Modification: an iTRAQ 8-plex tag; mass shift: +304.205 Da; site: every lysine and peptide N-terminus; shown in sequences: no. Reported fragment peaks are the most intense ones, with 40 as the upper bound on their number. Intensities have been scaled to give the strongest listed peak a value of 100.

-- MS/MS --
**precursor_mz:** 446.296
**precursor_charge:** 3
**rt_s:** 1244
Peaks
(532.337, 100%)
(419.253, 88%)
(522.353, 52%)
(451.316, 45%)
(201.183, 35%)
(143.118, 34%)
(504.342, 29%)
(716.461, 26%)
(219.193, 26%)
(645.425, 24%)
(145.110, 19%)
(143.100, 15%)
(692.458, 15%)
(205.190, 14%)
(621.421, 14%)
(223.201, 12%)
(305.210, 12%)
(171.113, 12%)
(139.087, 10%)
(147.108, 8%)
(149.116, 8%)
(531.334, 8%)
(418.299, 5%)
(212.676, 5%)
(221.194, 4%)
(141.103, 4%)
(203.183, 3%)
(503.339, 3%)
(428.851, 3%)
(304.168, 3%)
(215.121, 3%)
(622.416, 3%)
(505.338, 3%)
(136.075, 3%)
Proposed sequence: NLIAVAK, secure
PTMs: only the fixed ones
Theoretical neutral mass: 1335.8699 Da
Intensity explained: 70%
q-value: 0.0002
Protein: Vesicle amine transport 1 (A0A3Q1EEF1)
Location: 311-317
Organism: Acanthochromis polyacanthus
Observed mass: 1335.866 Da
Residues the ladder does not order: none
Peak annotations: 143.118 = int AV-CO | 171.113 = int AV | 305.210 = whole tag | 419.253 = b1 | 451.316 = y1 | 504.342 = a2 | 522.353 = y2 | 532.337 = b2 | 621.421 = y3 | 645.425 = b3 | 692.458 = y4 | 716.461 = b4

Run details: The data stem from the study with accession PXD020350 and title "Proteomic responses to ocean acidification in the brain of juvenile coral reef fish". Species sampled: Acanthochromis polyacanthus. Conditions of this sample: material: whole brain; time: juvenile, 5 weeks old; extract: protein, tryptic peptides, SCX fractionated; mixed channels: control and elevated CO2 (short-term, long-term, inter-generational) for sensitive and tolerant parental phenotypes. Digestion protease: trypsin. Mass spectrometer used: Q Exactive HF.